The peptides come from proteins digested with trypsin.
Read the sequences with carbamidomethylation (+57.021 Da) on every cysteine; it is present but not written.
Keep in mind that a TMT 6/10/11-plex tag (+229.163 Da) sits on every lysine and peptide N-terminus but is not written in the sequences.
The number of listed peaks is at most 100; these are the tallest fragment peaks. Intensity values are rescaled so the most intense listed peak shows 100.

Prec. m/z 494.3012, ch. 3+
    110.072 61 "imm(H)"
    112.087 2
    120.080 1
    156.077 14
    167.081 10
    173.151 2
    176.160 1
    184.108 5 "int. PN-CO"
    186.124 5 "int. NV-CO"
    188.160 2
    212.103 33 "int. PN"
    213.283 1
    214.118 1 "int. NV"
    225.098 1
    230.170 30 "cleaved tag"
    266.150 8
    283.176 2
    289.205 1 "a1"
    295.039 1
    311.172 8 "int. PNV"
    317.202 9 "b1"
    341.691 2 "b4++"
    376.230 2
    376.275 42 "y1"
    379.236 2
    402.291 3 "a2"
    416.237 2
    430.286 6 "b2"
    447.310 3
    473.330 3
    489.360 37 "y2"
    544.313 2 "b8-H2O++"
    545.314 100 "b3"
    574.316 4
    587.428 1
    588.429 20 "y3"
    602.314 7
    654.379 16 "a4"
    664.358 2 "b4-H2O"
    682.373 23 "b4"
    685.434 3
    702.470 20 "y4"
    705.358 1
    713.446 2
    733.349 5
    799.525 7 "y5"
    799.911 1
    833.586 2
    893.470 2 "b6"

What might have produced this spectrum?
#1 SLDHPNVLK (confident)

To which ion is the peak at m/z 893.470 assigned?
m/z: 893.470 | Ion: b6 | Description: the first 6 residues (SLDHPN), charge 1+